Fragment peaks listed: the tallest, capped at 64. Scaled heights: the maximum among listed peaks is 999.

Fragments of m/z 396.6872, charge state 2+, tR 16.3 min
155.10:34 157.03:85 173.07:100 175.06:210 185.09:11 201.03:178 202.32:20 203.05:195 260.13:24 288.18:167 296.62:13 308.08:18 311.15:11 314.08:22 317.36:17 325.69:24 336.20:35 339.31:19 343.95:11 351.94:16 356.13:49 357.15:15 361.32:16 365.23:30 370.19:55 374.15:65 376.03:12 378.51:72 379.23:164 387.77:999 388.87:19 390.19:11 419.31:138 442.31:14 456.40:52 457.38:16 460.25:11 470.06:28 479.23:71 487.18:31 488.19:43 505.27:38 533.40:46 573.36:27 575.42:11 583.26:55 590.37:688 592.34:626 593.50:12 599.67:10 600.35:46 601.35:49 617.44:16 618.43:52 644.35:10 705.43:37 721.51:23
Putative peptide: SDGNMIR (confident)
Chemical formula: C30H53N11O12S | Theoretical neutral mass: 791.3596 Da | Mass error: +0.3 ppm | Intensity explained: 61% | Cleavages seen: 6 of 6 | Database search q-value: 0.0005 | From protein: Ribosome-recycling factor (frr, P81101) | Organism: Bacillus subtilis | Cleavage: one end was not made by the enzyme | Stretches of unproven order: none
Peak assignments:
  288.18 y2
  419.31 y3
  533.40 y4
  590.37 y5
  705.43 y6
  203.05 b2
  260.13 b3
  374.15 b4
  505.27 b5
  618.43 b6
  157.03 y1-H2O
  573.36 y5-NH3
  356.13 b4-H2O
  487.18 b5-H2O
  488.19 b5-NH3
  600.35 b6-H2O
  601.35 b6-NH3
  175.06 a2 or y1
  387.77 precursor-H2O²⁺

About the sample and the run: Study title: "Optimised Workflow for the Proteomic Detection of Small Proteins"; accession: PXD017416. Taxonomy: Bacillus subtilis subsp. subtilis str. 168. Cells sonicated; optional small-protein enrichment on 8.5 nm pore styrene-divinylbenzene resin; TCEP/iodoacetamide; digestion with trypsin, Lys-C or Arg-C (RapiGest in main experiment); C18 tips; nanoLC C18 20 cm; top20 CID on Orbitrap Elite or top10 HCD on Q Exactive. The sample: strain: 168 trp+; material: cells; extract: trypsin digest; method: LTQ Orbitrap Elite, CID. The protease here was trypsin. Which fragmentation method? CID. The fragment scans are low resolution (about ±0.5 m/z).